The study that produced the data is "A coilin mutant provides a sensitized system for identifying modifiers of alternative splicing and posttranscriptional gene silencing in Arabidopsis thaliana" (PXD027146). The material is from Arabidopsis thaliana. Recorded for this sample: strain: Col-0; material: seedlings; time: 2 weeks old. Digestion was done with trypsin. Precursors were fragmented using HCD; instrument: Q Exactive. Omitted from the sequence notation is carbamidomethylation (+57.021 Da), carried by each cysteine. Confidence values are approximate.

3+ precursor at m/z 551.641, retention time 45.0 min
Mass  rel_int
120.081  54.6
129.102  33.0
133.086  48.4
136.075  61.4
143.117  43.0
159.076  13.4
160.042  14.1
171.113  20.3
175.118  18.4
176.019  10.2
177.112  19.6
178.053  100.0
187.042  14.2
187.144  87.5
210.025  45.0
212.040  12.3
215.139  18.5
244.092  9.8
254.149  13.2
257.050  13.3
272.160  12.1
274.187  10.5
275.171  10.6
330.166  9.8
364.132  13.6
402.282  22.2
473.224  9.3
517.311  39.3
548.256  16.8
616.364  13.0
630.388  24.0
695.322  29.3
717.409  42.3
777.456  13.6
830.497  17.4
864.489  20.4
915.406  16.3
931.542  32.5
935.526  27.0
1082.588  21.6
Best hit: TLNNKFASFIDKVR, near certain
Modifications: none
Molecular formula: C75H121N21O21
Theoretical neutral mass: 1651.9046 Da
Explained intensity: 34%
Bond coverage: 10 of 13
Observed mass: 1651.901 Da
Peak identities: 120.08 imm F | 175.12 y1 | 187.14 a2 | 215.14 b2 | 274.19 y2 | 402.28 y3 | 517.31 y4 | 630.39 y5 | 777.46 y6 | 864.49 y7 | 935.53 y8 | 1082.59 y9